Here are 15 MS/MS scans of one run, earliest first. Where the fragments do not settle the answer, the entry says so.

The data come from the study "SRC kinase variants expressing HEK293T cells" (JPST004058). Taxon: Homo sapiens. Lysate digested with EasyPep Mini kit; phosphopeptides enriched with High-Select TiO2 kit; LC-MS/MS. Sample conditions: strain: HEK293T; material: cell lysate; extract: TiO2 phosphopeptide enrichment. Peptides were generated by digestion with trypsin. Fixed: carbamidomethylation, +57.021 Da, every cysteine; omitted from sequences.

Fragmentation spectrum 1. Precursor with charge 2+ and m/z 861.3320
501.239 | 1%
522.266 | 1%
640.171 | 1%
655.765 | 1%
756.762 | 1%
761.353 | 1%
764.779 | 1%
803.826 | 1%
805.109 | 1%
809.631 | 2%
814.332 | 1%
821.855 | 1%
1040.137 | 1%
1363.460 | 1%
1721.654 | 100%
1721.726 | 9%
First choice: DY[+79.9663]GHSSSRDDYPSR (prob. 0.65); or DYGHS[+79.9663]SSRDDYPSR (prob. 0.15); or DYGHSSS[+79.9663]RDDYPSR (prob. 0.05)
Peak identities, taking the likeliest candidate:
m/z 1721.65: precursor
m/z 522.27: y4
m/z 803.83: y13++
m/z 640.17: b5
m/z 1363.46: b11

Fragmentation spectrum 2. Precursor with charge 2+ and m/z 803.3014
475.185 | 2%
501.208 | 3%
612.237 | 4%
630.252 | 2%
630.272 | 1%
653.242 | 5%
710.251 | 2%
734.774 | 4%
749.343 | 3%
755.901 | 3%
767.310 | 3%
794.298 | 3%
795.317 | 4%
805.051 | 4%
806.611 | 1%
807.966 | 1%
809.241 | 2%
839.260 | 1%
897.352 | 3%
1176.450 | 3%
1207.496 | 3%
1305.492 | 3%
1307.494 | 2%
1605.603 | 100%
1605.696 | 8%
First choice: HYEAEHEY[+79.9663]YER (prob. 0.60); or HYEAEHEYY[+79.9663]ER (prob. 0.35)
Peak identities, taking the likeliest candidate:
m/z 1605.60: precursor
m/z 653.24: y9++
m/z 734.77: y10++
m/z 612.24: b5-H2O
m/z 501.21: b4
m/z 767.31: b6
m/z 794.30: precursor-H2O++
m/z 1305.49: y9
m/z 630.25: b5
m/z 710.25: y4

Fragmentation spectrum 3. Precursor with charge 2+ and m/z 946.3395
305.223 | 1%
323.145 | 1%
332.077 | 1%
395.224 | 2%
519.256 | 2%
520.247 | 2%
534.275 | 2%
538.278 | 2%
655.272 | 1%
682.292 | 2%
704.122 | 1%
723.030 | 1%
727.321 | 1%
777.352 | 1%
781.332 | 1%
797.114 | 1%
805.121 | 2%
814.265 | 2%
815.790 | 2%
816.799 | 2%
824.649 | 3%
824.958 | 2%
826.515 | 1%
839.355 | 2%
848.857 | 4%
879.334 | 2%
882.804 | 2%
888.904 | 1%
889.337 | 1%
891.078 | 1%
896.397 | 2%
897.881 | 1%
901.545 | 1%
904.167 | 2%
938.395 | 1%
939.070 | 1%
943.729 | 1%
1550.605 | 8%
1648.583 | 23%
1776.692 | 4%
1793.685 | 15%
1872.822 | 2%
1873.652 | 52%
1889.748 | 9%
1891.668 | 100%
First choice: ENPPVEDS[+79.9663]S[+79.9663]DEDDKR (prob. 0.60)
Peak identities:
m/z 1891.67: precursor
m/z 1648.58: y13
m/z 1550.61: y13-H3PO4
m/z 520.25: b5-NH3
m/z 519.26: b5-H2O
m/z 815.79: y13-H2O++
m/z 781.33: b7
m/z 777.35: y6

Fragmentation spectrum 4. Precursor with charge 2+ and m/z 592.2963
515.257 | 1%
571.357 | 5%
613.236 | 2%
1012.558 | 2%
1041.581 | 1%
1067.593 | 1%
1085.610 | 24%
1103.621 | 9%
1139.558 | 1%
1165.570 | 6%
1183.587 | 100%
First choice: TTSRS[+79.9663]PVLSR (prob. 0.40); or TTS[+79.9663]RSPVLSR (prob. 0.10)
Peak identities, taking the likeliest candidate:
m/z 1183.59: precursor
m/z 571.36: y5
m/z 613.24: b5
m/z 515.26: b5-H3PO4

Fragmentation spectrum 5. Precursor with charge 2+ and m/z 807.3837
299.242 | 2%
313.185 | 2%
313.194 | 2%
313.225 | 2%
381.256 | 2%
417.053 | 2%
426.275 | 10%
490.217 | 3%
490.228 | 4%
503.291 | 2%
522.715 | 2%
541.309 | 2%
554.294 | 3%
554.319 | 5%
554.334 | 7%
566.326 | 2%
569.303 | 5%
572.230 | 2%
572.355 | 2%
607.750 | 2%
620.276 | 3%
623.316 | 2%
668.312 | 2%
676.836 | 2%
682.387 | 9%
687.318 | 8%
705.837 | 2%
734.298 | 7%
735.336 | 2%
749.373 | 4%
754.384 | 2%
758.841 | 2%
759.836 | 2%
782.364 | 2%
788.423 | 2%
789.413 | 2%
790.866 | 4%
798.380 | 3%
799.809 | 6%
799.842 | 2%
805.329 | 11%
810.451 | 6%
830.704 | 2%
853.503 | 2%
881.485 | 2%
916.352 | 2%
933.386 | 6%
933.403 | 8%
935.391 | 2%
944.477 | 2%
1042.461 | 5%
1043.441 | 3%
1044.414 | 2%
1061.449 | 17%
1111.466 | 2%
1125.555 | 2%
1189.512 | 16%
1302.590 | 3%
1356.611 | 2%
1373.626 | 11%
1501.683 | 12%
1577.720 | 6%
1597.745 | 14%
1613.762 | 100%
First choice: VNGTTVSS[+79.9663]PSTSLQR (prob. 0.60); or VNGTTVS[+79.9663]SPSTSLQR (prob. 0.30)
Peak identities, taking the likeliest candidate:
m/z 1613.76: precursor
m/z 1042.46: y9
m/z 798.38: precursor-H2O++
m/z 554.29: b6-H2O
m/z 503.29: y4
m/z 788.42: y7
m/z 623.32: y12-H3PO4++
m/z 1111.47: b11
m/z 944.48: y9-H3PO4

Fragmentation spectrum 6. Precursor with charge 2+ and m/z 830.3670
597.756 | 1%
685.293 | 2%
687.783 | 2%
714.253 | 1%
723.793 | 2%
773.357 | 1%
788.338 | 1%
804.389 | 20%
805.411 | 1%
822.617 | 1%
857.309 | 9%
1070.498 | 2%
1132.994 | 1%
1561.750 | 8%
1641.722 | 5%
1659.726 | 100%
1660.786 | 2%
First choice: TIAHS[+79.9663]PTSFTESSSK (prob. 0.60)
Peak identities:
m/z 1659.73: precursor
m/z 687.78: y12++
m/z 1070.50: y10
m/z 788.34: b7

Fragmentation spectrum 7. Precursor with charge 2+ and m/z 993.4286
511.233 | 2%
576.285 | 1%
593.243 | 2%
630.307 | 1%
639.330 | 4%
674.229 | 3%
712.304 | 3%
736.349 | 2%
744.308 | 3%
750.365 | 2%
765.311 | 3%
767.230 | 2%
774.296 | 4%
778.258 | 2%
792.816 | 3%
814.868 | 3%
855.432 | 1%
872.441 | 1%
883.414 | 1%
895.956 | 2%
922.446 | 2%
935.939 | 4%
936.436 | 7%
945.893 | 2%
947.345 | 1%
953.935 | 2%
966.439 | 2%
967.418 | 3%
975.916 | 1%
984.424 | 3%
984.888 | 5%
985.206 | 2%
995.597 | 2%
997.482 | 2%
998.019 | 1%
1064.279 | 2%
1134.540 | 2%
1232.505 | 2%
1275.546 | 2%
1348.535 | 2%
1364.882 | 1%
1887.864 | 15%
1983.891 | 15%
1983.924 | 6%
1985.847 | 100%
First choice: MHIEKDET[+79.9663]PLST[+79.9663]PTAR (prob. 0.50); or MHIEKDET[+79.9663]PLS[+79.9663]TPTAR (prob. 0.20); or MHIEKDET[+79.9663]PLSTPT[+79.9663]AR (prob. 0.20)
Peak identities, taking the likeliest candidate:
m/z 1985.85: precursor
m/z 639.33: b5
m/z 984.42: precursor-H2O++
m/z 712.30: y6
m/z 1134.54: y10-H3PO4
m/z 922.45: y8
m/z 511.23: b4
m/z 966.44: b8-H3PO4
m/z 1232.51: y10
m/z 736.35: b6-H2O
m/z 883.41: b7

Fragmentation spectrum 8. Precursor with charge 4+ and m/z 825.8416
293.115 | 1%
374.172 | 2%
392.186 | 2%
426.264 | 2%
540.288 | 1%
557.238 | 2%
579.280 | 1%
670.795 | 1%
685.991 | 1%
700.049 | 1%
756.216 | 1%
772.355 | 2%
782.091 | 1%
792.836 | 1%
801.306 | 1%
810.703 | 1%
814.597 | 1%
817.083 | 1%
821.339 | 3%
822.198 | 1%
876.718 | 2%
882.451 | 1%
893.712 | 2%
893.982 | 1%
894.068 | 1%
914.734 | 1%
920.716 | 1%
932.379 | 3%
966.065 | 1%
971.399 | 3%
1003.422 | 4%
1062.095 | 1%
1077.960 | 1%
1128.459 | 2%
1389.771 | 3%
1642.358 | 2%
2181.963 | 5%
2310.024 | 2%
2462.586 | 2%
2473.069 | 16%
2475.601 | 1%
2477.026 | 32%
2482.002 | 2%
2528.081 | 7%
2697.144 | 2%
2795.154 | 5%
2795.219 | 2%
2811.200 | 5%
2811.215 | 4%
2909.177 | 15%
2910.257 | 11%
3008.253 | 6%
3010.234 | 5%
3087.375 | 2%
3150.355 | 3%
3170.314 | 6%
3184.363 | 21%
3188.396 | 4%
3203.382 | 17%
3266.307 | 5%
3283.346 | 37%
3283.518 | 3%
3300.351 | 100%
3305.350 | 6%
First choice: EYVNS[+79.9663]TSEES[+79.9663]HDEDEIRPVQQQDLHR (prob. 0.35); or EYVNSTS[+79.9663]EES[+79.9663]HDEDEIRPVQQQDLHR (prob. 0.15); or EYVNST[+79.9663]SEES[+79.9663]HDEDEIRPVQQQDLHR (prob. 0.15); or EYVNS[+79.9663]TS[+79.9663]EESHDEDEIRPVQQQDLHR (prob. 0.10)
Peak identities, taking the likeliest candidate:
m/z 3300.35: precursor
m/z 2909.18: y23
m/z 2910.26: y24-H3PO4
m/z 3008.25: y24
m/z 2811.20: y23-H3PO4
m/z 2795.15: y22
m/z 2181.96: y17
m/z 1003.42: y24+++
m/z 1389.77: y11
m/z 932.38: y22+++
m/z 821.34: precursor-H2O++++
m/z 392.19: b3
m/z 2697.14: y22-H3PO4
m/z 876.72: y21+++
m/z 374.17: b3-H2O
m/z 540.29: y4
m/z 293.12: b2

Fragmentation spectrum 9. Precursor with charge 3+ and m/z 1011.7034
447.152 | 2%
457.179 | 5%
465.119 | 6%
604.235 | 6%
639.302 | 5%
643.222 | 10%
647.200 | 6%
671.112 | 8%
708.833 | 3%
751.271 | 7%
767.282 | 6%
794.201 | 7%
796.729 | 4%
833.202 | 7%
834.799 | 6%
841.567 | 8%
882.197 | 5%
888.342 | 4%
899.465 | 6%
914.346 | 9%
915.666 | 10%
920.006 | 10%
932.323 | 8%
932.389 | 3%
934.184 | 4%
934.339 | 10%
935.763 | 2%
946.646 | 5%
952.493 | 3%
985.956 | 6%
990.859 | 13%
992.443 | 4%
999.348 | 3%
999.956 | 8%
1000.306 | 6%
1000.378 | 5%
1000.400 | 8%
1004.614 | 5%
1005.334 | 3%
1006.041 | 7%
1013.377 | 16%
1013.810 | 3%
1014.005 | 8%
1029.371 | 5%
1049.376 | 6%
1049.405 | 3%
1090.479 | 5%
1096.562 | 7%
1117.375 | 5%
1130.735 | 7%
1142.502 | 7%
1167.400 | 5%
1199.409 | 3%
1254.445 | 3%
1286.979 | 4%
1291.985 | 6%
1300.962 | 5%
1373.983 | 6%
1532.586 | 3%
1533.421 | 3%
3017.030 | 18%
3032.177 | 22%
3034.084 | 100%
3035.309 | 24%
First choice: RGAYGGGY[+79.9663]GGYDDYNGYNDGY[+79.9663]GFGSDR (prob. 0.20); or RGAY[+79.9663]GGGYGGYDDYNGYNDGY[+79.9663]GFGSDR (prob. 0.10); or RGAYGGGYGGY[+79.9663]DDYNGYNDGY[+79.9663]GFGSDR (prob. 0.10); or RGAYGGGY[+79.9663]GGYDDYNGYNDGYGFGS[+79.9663]DR (prob. 0.05)
Peak identities, taking the likeliest candidate:
m/z 990.86: b18++
m/z 1006.04: precursor-NH3+++
m/z 751.27: y13++
m/z 1049.38: y18-NH3++
m/z 1167.40: y10
m/z 1029.37: y17++
m/z 1199.41: y20-NH3++
m/z 1254.45: b12

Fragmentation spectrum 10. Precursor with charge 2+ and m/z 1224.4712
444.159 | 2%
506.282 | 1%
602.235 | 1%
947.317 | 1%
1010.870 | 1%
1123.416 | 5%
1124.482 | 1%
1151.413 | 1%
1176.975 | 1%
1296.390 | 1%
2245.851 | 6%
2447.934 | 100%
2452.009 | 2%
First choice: TTPQSEMGGY[+79.9663]YCNVCDCVVK (prob. 0.30); or TTPQSEMGGYY[+79.9663]CNVCDCVVK (prob. 0.25)
Peak identities, taking the likeliest candidate:
m/z 2447.93: precursor
m/z 2245.85: y18
m/z 1123.42: y18++
m/z 1010.87: y16++

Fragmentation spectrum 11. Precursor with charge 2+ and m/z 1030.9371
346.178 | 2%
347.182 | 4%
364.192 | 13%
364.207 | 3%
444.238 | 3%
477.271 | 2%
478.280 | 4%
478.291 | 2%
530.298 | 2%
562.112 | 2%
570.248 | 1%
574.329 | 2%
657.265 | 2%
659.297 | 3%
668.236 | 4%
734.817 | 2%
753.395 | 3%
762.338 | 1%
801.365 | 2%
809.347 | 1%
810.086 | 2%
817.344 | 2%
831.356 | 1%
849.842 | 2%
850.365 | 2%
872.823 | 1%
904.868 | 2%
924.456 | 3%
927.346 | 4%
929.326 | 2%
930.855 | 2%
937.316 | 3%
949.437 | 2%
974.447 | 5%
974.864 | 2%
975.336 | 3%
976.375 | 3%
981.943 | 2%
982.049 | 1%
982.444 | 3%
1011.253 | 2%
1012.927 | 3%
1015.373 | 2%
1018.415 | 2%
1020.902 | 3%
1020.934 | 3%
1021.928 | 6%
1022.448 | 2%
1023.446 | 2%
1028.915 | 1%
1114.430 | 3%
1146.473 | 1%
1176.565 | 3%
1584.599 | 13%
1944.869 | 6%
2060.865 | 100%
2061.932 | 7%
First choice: ISYIPDEEVSS[+79.9663]PS[+79.9663]PPQR (prob. 0.50); or ISYIPDEEVS[+79.9663]SPS[+79.9663]PPQR (prob. 0.25); or ISYIPDEEVS[+79.9663]S[+79.9663]PSPPQR (prob. 0.15)
Peak identities, taking the likeliest candidate:
m/z 2060.87: precursor
m/z 364.19: b3
m/z 1584.60: y13
m/z 1021.93: precursor-H2O++
m/z 982.44: precursor-H3PO4++ 13C
m/z 1114.43: y9
m/z 477.27: b4
m/z 346.18: b3-H2O
m/z 981.94: precursor-H3PO4++
m/z 574.33: b5
m/z 1015.37: y8

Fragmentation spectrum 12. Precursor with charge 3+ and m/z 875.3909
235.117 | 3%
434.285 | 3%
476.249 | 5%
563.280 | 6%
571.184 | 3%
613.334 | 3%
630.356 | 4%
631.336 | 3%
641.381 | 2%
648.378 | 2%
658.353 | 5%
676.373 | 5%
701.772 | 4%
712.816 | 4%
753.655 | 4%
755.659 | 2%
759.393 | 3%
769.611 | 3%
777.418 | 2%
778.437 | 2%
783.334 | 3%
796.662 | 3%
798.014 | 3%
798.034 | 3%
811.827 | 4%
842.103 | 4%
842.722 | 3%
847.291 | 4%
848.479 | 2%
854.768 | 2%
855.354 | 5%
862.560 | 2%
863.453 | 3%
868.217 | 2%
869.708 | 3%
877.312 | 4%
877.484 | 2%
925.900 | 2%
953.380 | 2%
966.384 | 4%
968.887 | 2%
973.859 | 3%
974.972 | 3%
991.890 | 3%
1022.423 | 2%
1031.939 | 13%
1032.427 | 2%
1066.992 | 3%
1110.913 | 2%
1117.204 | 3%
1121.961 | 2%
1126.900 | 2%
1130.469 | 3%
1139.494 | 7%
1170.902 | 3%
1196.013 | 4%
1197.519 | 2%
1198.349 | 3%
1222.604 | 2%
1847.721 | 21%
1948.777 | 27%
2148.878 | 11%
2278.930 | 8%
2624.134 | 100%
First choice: AYLQSITPQGYSDSEERES[+79.9663]MPR (prob. 0.80); or AYLQSITPQGYS[+79.9663]DSEERESMPR (prob. 0.05)
Peak identities, taking the likeliest candidate:
m/z 2624.13: precursor
m/z 1948.78: y16
m/z 1847.72: y15
m/z 2148.88: y18
m/z 563.28: b5
m/z 658.35: b6-H2O
m/z 676.37: b6
m/z 476.25: b4
m/z 855.35: y6
m/z 701.77: y11++
m/z 966.38: y7-H2O
m/z 811.83: y13++
m/z 869.71: precursor-NH3+++
m/z 1130.47: y19-NH3++
m/z 759.39: b7-H2O
m/z 842.72: precursor-H3PO4+++
m/z 1222.60: b11
m/z 925.90: y16-H3PO4++
m/z 1022.42: y17-H2O++
m/z 777.42: b7

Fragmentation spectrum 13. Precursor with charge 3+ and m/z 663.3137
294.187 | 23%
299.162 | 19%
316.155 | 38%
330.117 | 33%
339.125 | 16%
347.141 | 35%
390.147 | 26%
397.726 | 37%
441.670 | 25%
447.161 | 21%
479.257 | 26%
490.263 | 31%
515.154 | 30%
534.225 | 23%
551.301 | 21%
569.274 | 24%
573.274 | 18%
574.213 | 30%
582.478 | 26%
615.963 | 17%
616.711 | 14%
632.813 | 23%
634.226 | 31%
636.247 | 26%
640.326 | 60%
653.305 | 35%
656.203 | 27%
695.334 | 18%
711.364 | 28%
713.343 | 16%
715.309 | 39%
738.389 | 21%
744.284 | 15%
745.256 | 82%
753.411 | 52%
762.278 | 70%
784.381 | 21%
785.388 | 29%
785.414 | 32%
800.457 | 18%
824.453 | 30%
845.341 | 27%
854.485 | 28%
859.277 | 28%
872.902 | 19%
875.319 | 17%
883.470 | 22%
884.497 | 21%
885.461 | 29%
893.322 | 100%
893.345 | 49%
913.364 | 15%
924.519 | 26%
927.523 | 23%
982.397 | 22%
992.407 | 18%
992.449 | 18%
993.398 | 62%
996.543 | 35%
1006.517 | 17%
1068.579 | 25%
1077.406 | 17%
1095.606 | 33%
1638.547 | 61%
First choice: ATAPVQSEVLVMQSEY[+79.9663]R (prob. 0.90)
Mods: phosphorylation on Y16
Calculated mass: 1986.9122 Da
Explained intensity: 29%
Peak identities:
m/z 893.32: y6
m/z 745.26: y5-NH3
m/z 762.28: y5
m/z 640.33: internal PVQSEV
m/z 347.14: internal MQS
m/z 996.54: b10
m/z 1095.61: b11
m/z 634.23: y4
m/z 447.16: y6++
m/z 784.38: b8
m/z 872.90: y14++
m/z 992.41: y7
m/z 875.32: y6-H2O
m/z 744.28: y5-H2O

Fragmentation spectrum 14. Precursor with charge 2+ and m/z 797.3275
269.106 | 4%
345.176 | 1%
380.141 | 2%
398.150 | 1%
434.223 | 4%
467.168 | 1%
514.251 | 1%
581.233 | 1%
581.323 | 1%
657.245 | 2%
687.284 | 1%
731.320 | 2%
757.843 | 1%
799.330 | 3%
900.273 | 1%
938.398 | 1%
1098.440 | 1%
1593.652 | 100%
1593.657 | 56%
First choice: HMEVCY[+79.9663]IFASEK (prob. 0.90)
Mods: phosphorylation on Y6
Calculated mass: 1592.6405 Da
Explained intensity: 62%
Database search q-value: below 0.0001
Peak identities:
m/z 1593.65: precursor
m/z 269.11: b2
m/z 434.22: y4
m/z 657.25: b5
m/z 380.14: b3-H2O
m/z 398.15: b3
m/z 900.27: b6
m/z 345.18: y3-H2O

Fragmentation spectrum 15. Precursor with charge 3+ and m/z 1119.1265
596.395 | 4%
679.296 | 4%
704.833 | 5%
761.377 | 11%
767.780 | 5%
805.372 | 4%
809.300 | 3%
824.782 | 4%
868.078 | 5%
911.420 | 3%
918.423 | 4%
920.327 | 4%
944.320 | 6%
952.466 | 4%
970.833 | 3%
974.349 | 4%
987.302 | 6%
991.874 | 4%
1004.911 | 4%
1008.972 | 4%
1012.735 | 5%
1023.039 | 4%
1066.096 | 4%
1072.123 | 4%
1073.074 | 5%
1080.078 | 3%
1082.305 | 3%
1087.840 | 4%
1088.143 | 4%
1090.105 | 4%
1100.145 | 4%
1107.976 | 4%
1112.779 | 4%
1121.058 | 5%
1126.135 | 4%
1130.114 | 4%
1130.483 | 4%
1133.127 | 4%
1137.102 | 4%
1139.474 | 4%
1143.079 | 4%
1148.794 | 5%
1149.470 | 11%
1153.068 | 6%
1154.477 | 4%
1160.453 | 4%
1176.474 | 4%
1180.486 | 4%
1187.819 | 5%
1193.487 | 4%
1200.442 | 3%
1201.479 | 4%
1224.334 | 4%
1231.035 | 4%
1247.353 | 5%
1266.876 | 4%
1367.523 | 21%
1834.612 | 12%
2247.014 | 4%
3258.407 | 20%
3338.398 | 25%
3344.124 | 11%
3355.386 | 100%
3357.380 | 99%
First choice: DIDHETVVEEQIIGENS[+79.9663]PPDY[+79.9663]SEYMTGK (prob. 0.20); or DIDHETVVEEQIIGENS[+79.9663]PPDYS[+79.9663]EYMTGK (prob. 0.15); or DIDHETVVEEQIIGENS[+79.9663]PPDYSEY[+79.9663]MTGK (prob. 0.15); or DIDHETVVEEQIIGENS[+79.9663]PPDYSEYMT[+79.9663]GK (prob. 0.10)
Peak identities, taking the likeliest candidate:
m/z 1367.52: y11
m/z 1834.61: y15
m/z 761.38: b13++
m/z 704.83: b12++
m/z 824.78: y13++
m/z 974.35: y16++
m/z 911.42: b16++